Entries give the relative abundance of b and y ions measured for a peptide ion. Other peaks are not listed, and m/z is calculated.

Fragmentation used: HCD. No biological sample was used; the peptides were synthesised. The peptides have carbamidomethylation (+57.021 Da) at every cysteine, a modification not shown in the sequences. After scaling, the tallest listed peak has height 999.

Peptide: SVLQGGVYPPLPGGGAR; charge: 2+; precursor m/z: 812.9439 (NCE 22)
pico 175.119 intens. 57 [y1]
pico 187.108 intens. 31 [b2]
pico 300.192 intens. 50 [b3]
pico 428.250 intens. 70 [b4]
pico 485.272 intens. 41 [b5]
pico 514.273 intens. 285 [y6]
pico 542.293 intens. 39 [b6]
pico 542.301 intens. 39 [y11++]
pico 641.362 intens. 178 [b7]
pico 663.352 intens. 121 [y14++]
pico 719.894 intens. 117 [y15++]
pico 724.410 intens. 77 [y8]
pico 804.425 intens. 502 [b8]
pico 821.463 intens. 999 [y9]
pico 984.526 intens. 335 [y10]
pico 1111.615 intens. 140 [b11]
pico 1197.637 intens. 107 [y13]

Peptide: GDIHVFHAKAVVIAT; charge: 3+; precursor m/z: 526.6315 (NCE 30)
pico 120.066 intens. 828 [y1]
pico 173.056 intens. 14 [b2]
pico 191.103 intens. 418 [y2]
pico 286.140 intens. 15 [b3]
pico 304.187 intens. 13 [y3]
pico 403.701 intens. 60 [b7++]
pico 423.199 intens. 228 [b4]
pico 439.219 intens. 22 [b8++]
pico 503.267 intens. 71 [b9++]
pico 522.267 intens. 206 [b5]
pico 538.785 intens. 297 [b10++]
pico 588.320 intens. 524 [b11++]
pico 637.854 intens. 999 [b12++]
pico 669.336 intens. 86 [b6]
pico 694.396 intens. 317 [b13++]
pico 729.914 intens. 80 [b14++]
pico 806.394 intens. 94 [b7]
pico 877.432 intens. 106 [b8]
pico 1005.526 intens. 36 [b9]
pico 1076.564 intens. 36 [b10]
pico 1175.632 intens. 30 [b11]
pico 1274.700 intens. 29 [b12]

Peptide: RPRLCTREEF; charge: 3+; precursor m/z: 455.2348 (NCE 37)
pico 166.086 intens. 999 [y1]
pico 205.635 intens. 120 [b3++]
pico 254.161 intens. 154 [b2]
pico 342.192 intens. 90 [b5++]
pico 392.716 intens. 109 [b6++]
pico 421.179 intens. 48 [y6++]
pico 604.298 intens. 889 [y9++]
pico 681.320 intens. 135 [y5]
pico 683.377 intens. 270 [b5]
pico 841.351 intens. 211 [y6]
pico 954.435 intens. 141 [y7]

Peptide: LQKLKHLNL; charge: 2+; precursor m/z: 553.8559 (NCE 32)
pico 132.102 intens. 31 [y1]
pico 242.150 intens. 561 [b2]
pico 246.145 intens. 305 [y2]
pico 359.229 intens. 84 [y3]
pico 370.245 intens. 77 [b3]
pico 374.745 intens. 53 [b6++]
pico 431.287 intens. 55 [b7++]
pico 433.285 intens. 169 [y7++]
pico 483.329 intens. 186 [b4]
pico 488.309 intens. 465 [b8++]
pico 496.288 intens. 377 [y4]
pico 497.314 intens. 368 [y8++]
pico 624.383 intens. 294 [y5]
pico 737.467 intens. 390 [y6]
pico 748.483 intens. 109 [b6]
pico 861.567 intens. 167 [b7]
pico 865.562 intens. 999 [y7]
pico 993.620 intens. 93 [y8]

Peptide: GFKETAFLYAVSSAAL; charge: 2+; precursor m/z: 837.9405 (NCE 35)
pico 132.102 intens. 392 [y1]
pico 203.139 intens. 614 [y2]
pico 205.097 intens. 100 [b2]
pico 333.192 intens. 93 [b3]
pico 447.740 intens. 169 [b8++]
pico 448.240 intens. 113 [y5]
pico 462.235 intens. 210 [b4]
pico 529.271 intens. 274 [b9++]
pico 563.282 intens. 130 [b5]
pico 564.790 intens. 195 [b10++]
pico 634.320 intens. 301 [b6]
pico 781.388 intens. 574 [b7]
pico 894.472 intens. 999 [b8]
pico 1057.535 intens. 362 [b9]
pico 1128.572 intens. 579 [b10]
pico 1227.641 intens. 64 [b11]